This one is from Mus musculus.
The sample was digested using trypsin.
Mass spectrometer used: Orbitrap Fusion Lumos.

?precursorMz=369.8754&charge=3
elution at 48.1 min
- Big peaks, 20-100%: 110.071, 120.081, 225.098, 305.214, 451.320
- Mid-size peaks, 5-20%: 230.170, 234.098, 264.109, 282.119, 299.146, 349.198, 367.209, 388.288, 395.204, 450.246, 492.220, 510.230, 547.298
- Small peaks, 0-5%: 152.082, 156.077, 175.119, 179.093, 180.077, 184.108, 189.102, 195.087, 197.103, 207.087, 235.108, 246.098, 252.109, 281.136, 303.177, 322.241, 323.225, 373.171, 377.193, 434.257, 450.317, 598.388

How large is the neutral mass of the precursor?
1106.604 Da, i.e. (m/z − 1.00728) × 3.

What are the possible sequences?
HSGIDFK(+304.21) [98%]

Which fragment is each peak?
imm. F	120.081
y1	451.320
imm. H	110.071
b2	225.098
whole tag	305.214
b3	282.119
b5	510.230
a4	367.209
b4	395.204
b5-H2O	492.220
b3-H2O	264.109
a2	197.103
b2-H2O	207.087
b4-H2O++	189.102
y2	598.388
b4-H2O	377.193
int(SGID)	373.171

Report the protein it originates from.
Scaffold protein ILK (Ilk, O55222), residues 185 to 191.

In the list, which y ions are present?
y1 and y2.

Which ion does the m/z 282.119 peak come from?
m/z 282.119 is assigned as b3, that is, the first 3 residues (HSG), charge 1+.